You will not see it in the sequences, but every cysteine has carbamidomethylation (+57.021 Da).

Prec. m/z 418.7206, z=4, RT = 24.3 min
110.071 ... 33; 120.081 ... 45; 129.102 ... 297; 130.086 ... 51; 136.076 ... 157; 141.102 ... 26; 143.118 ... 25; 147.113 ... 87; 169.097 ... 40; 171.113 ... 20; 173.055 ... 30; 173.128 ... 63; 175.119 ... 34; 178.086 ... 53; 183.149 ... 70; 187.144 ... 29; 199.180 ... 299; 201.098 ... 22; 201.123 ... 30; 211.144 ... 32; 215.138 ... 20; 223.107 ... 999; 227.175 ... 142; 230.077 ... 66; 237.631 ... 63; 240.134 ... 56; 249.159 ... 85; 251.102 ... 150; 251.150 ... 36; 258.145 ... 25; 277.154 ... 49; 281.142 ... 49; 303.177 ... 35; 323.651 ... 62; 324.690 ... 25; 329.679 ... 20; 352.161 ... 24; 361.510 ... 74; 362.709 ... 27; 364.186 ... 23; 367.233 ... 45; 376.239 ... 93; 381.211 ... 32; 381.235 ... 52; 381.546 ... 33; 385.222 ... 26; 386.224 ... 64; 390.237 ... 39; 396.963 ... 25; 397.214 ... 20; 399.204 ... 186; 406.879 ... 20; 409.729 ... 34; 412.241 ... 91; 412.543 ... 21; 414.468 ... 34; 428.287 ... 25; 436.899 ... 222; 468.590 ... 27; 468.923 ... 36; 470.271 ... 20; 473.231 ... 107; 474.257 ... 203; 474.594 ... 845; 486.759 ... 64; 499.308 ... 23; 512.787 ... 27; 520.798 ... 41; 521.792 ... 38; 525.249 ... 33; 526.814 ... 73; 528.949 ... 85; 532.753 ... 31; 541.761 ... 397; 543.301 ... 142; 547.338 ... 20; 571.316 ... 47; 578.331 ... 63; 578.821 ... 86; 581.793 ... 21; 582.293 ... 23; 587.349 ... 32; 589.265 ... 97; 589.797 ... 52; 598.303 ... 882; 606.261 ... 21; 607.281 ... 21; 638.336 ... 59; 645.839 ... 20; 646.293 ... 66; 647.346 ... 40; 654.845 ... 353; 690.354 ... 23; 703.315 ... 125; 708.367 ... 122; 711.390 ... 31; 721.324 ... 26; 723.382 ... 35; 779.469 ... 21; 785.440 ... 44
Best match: SYLIIHMRTHSGEK - very strong, 99%
Mods: none | Monoisotopic mass: 1670.8563 Da | Intensity explained: 64% | Bond coverage: 7 of 13
Fragment annotation:
147.11: y1
473.23: y8++
541.76: y9++
361.51: y9+++
598.30: y10++
399.20: y10+++
654.85: y11++
436.90: y11+++
711.39: y12++
474.59: y12+++
528.95: y13+++
396.96: y13++++
251.10: b2
364.19: b3
129.10: y1-H2O
130.09: y1-NH3
258.15: y2-H2O
532.75: y9-H2O++
645.84: y11-H2O++
690.35: b12-NH3++
223.11: a2
414.47: parent-NH3++++
199.18: int LI-CO
227.18: int LI
249.16: int YL-CO
251.15: int IH
277.15: int YL
390.24: int YLI
110.07: immonium H
136.08: immonium Y
397.21: y13++++ 13C

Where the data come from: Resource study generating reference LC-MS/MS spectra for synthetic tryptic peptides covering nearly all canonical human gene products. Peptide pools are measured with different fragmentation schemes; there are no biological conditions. Experimental condition: run type: standard. Ion dissociation was performed by HCD. Material: synthetic peptides.